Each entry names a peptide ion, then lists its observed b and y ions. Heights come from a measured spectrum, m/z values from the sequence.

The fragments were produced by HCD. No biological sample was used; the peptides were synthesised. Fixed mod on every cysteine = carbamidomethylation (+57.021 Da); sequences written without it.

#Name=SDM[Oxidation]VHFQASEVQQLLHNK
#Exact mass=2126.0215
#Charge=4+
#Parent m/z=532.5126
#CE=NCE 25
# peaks
642.328 = 100.0% (y(16)^3+);
680.670 = 75.0% (y(17)^3+);
593.316 = 30.0% (y(15)^3+);
633.844 = 26.0% (y(11)^2+);
560.294 = 25.0% (y(14)^3+);
203.066 = 23.0% (b(2));
511.299 = 20.0% (y(4));
574.737 = 19.0% (b(10)^2+);
624.383 = 18.0% (y(5));
598.325 = 17.0% (y(10)^2+);
752.441 = 15.0% (y(6));
398.215 = 11.0% (y(3));
490.288 = 11.0% (y(8)^2+);
261.156 = 10.0% (y(2));
1148.468 = 9.0% (b(10));
624.272 = 8.0% (b(11)^2+);
688.301 = 7.0% (b(12)^2+);
771.407 = 7.0% (y(13)^2+);
350.102 = 6.0% (b(3));
514.607 = 6.0% (y(13)^3+);
586.229 = 6.0% (b(5));
431.182 = 3.0% (b(7)^2+);
440.754 = 3.0% (y(7)^2+);
697.873 = 3.0% (y(12)^2+);
839.937 = 3.0% (y(14)^2+);
861.356 = 3.0% (b(7));
932.393 = 3.0% (b(8));
131.081 = 2.0% (y(2)^2+);
147.113 = 2.0% (y(1));
256.153 = 2.0% (y(4)^2+);
293.618 = 2.0% (b(5)^2+);
312.695 = 2.0% (y(5)^2+);
376.724 = 2.0% (y(6)^2+);
466.700 = 2.0% (b(8)^2+);
510.216 = 2.0% (b(9)^2+);
622.965 = 2.0% (b(16)^3+);
1247.536 = 2.0% (b(11));
367.152 = 1.0% (b(6)^2+)

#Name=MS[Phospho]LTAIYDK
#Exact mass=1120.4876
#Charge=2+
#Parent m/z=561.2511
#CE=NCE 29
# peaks
710.372 = 100.0% (y(6));
425.203 = 81.0% (y(3));
609.324 = 65.0% (y(5));
823.456 = 38.0% (y(7));
538.287 = 32.0% (y(4));
262.140 = 29.0% (y(2));
147.113 = 22.0% (y(1));
990.454 = 21.0% (y(8));
299.046 = 18.0% (b(2));
355.690 = 3.0% (y(6)^2+)

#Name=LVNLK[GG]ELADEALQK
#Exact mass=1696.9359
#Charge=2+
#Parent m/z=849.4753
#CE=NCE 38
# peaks
327.203 = 100.0% (b(3));
1016.526 = 70.0% (y(9));
887.483 = 60.0% (y(8));
213.160 = 56.0% (b(2));
774.399 = 49.0% (y(7));
275.171 = 37.0% (y(2));
1258.664 = 35.0% (y(10));
459.293 = 33.0% (y(4));
588.335 = 33.0% (y(5));
388.255 = 32.0% (y(3));
703.362 = 32.0% (y(6));
147.113 = 18.0% (y(1));
629.836 = 12.0% (y(10)^2+);
440.287 = 11.0% (b(4));
1371.748 = 10.0% (y(11));
686.378 = 7.0% (y(11)^2+);
712.393 = 6.0% (b(12)^2+);
1485.791 = 6.0% (y(12));
682.425 = 5.0% (b(5));
811.467 = 3.0% (b(6));
924.551 = 3.0% (b(7))

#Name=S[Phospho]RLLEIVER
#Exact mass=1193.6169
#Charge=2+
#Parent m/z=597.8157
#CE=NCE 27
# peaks
514.317 = 100.0% (y(8)^2+);
175.119 = 67.0% (y(1));
871.525 = 40.0% (y(7));
516.314 = 36.0% (y(4));
758.441 = 18.0% (y(6));
645.357 = 16.0% (y(5));
1020.513 = 12.0% (b(8));
324.107 = 11.0% (b(2));
679.317 = 10.0% (b(5));
403.230 = 9.0% (y(3));
304.162 = 6.0% (y(2));
891.470 = 6.0% (b(7));
792.402 = 5.0% (b(6));
550.275 = 4.0% (b(4));
437.191 = 3.0% (b(3))